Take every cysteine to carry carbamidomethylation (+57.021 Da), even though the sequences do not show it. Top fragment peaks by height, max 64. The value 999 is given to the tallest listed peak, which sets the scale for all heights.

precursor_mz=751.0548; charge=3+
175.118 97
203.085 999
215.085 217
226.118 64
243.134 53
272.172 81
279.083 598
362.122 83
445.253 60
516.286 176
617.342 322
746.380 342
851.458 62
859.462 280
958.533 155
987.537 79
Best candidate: MM(ox)TAVGRPQFSAVLETAQAAR (uncertain, 45%) or M(ox)MTAVGRPQFSAVLETAQAAR (uncertain, 45%)
Same sequence; the site is what is uncertain.
Assignments for the leading candidate: y1 at 175.12, b2-CH4SO at 215.09, int. PQ at 226.12, int. LE at 243.13, b2 at 279.08, b3-H2O at 362.12, y4 at 445.25, y5 at 516.29, y6 at 617.34, y7 at 746.38, y16^2+ at 851.46, y8 at 859.46, y9 at 958.53

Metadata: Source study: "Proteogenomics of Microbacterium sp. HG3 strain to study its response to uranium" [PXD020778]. Sample origin: Microbacterium sp. Experimental condition: strain: HG3. Protease used: trypsin. The mass spectrometer used for acquisition was Q Exactive HF.